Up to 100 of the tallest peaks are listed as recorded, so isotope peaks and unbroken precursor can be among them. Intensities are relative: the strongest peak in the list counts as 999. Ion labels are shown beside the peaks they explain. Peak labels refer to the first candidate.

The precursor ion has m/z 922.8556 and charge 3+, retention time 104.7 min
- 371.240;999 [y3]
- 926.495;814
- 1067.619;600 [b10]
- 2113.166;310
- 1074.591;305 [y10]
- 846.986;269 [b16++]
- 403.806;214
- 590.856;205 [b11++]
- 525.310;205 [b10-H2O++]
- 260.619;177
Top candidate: [+57.0215]-GLLRPSTATLLLEAQAATGFLVDPVR
Confidence: very weak

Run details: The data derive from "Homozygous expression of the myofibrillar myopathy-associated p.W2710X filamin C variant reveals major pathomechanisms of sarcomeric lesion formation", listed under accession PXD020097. Origin (species): Mus musculus. Laser microdissection of type I and II soleus fiber sarcoplasm; formic acid lysis, reduction/alkylation, tryptic digestion; ~200 ng peptides on UltiMate 3000 nano LC coupled to Q Exactive, label-free DDA; Mascot search, spectral counting. Experimental condition: material: soleus muscle fiber sarcoplasm, laser-microdissected; extract: tryptic digest. Proteolytic enzyme: trypsin. Instrument | Q Exactive.